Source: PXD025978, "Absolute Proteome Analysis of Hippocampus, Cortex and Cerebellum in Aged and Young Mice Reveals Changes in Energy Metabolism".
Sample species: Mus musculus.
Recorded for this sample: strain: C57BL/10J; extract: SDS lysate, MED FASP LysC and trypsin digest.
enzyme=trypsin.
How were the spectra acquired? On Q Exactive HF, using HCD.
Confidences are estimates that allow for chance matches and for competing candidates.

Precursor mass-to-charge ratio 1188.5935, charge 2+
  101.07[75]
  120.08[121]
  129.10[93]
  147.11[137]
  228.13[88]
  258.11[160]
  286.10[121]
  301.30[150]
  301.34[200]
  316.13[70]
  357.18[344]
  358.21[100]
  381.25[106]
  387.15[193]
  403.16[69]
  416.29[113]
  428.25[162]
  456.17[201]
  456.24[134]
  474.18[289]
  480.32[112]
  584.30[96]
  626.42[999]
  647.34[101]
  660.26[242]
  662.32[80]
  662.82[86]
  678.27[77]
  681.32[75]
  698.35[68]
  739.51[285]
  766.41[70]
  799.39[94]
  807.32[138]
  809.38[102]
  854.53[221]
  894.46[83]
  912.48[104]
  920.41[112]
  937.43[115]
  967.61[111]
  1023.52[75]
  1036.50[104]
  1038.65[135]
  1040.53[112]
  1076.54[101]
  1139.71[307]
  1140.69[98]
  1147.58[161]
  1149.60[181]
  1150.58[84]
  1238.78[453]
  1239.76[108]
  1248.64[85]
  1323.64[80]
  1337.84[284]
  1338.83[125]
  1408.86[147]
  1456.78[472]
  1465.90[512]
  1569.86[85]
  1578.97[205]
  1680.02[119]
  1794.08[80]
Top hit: (+42.01)-SSSTSWELPLVAVCQVTSTPNK
Confidence in the match: 0.90
Modifications: acetylation on the N-terminus
Calculated mass: 2375.1679 Da
Precursor error: +1.9 ppm
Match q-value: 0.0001
Source protein: Deaminated glutathione amidase (Nit1, Q8VDK1)
Precursor neutral mass: 2375.172 Da
Order not shown by the fragments: S1-W6, P9-V11, V13-V16, T17-T19, P20-N21
Peak assignments: {"1456.78": "y14", "474.18": "b5-H2O", "660.26": "b6-H2O", "387.15": "b4-H2O", "1147.58": "y11", "807.32": "b7", "147.11": "y1", "286.10": "b3-H2O", "480.32": "internal PLVAV", "920.41": "b8", "381.25": "internal PLVA", "647.34": "y6", "1076.54": "y10", "358.21": "y3", "129.10": "y1-H2O", "1569.86": "y15", "678.27": "b6", "101.07": "imm(Q)", "403.16": "internal SWE"}
Probably mixed in: VGEAVQNTLGAVVTAIDIPLGLVK, 2+, precursor 1189.19. Ions: b4 357.18, y4 416.29, b5 456.24, b6 584.30, y6 626.42, b7 698.35, y7 739.51, b8 799.39, y8 854.53, b9 912.48, y10 1038.65, b11 1040.53, y12 1238.78, y13 1337.84, y15 1465.90, y18 1794.08